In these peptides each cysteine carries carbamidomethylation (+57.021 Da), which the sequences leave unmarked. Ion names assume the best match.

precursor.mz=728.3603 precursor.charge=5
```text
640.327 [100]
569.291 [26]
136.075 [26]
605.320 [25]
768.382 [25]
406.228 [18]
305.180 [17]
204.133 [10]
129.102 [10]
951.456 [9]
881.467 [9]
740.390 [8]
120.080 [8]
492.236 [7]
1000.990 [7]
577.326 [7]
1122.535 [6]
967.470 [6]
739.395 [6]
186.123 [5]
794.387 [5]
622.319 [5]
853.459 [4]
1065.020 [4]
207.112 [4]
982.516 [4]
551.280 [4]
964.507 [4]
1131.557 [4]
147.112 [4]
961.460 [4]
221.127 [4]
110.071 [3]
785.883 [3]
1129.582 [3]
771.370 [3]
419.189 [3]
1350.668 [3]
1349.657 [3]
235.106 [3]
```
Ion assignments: 147.112 -> y1, 204.133 -> y2, 305.180 -> y3, 406.228 -> y4, 569.291 -> y5, 640.327 -> y6, 739.395 -> y7, 622.319 -> y17+++, 492.236 -> b4, 605.320 -> b5, 768.382 -> b6, 881.467 -> b7, 982.516 -> b8, 1129.582 -> b9, 1349.657 -> b11, 794.387 -> b13++, 951.456 -> b15++, 1000.990 -> b16++, 1065.020 -> b17++, 1122.535 -> b18++, 129.102 -> y1-H2O, 186.123 -> y2-H2O, 551.280 -> y5-H2O, 964.507 -> b8-H2O, 577.326 -> a5, 740.390 -> a6, 207.112 -> AY-CO internal, 235.106 -> AY internal, 110.071 -> Imm-H, 120.080 -> Imm-F, 136.075 -> Imm-Y, 1350.668 -> b11 13C
Rank 1: RMGFLYLTFYGHTWQVQDKIDANNVAYTTGK, probability 0.99
Chemical formula: C167H245N43O47S; Calculated monoisotopic mass: 3636.7824 Da; Precursor error: -4.7 ppm; Cleavages seen: 20 of 30; Protein's organism: Homo sapiens; Observed mass: 3636.765 Da; Order not shown by the fragments: R1-F4, Y10-G11, H12-T13, K19-N24

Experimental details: Organism(s): Homo sapiens. Protein digestion was performed with trypsin. Note that fragmentation was by HCD.